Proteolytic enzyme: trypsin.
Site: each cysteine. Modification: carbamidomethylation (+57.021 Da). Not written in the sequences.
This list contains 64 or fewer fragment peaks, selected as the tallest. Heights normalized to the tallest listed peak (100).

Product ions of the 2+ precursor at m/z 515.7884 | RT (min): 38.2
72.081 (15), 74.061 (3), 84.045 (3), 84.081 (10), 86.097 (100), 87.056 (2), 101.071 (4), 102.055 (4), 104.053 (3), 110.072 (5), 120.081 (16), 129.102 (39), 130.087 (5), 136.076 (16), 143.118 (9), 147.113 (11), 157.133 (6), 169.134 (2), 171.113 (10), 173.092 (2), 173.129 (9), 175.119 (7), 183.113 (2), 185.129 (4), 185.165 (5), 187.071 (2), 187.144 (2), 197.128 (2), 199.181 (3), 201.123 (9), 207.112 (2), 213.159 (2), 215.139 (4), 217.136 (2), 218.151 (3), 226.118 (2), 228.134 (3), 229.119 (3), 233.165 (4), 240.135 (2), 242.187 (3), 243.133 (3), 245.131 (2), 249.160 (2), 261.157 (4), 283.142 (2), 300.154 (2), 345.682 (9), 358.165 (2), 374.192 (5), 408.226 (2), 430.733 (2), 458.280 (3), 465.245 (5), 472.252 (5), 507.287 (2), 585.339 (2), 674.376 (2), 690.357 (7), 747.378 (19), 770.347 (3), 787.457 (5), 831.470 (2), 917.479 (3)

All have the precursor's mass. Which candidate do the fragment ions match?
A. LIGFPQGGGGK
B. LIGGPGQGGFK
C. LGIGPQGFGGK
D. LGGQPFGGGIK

C, sequence LGIGPQGFGGK. Matches (b and y ions) = 5 for A, 7 for B, 11 for C and 5 for D.

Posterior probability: 99%
Ion assignments:
- y1, 147.113
- y3, 261.157
- y4, 408.226
- y5, 465.245
- y7, 690.357
- y7^2, 345.682
- y8, 747.378
- y8^2, 374.192
- y9^2, 430.733
- y10, 917.479
- b2, 171.113
- y1-H2O, 129.102
- y1-NH3, 130.087
- a2, 143.118
- PQ internal, 226.118
- GIG internal, 228.134
- GPQ internal, 283.142
- imm Q-NH3, 84.045
- imm K-NH3, 84.081
- imm L/I, 86.097
- imm Q, 101.071
- imm F, 120.081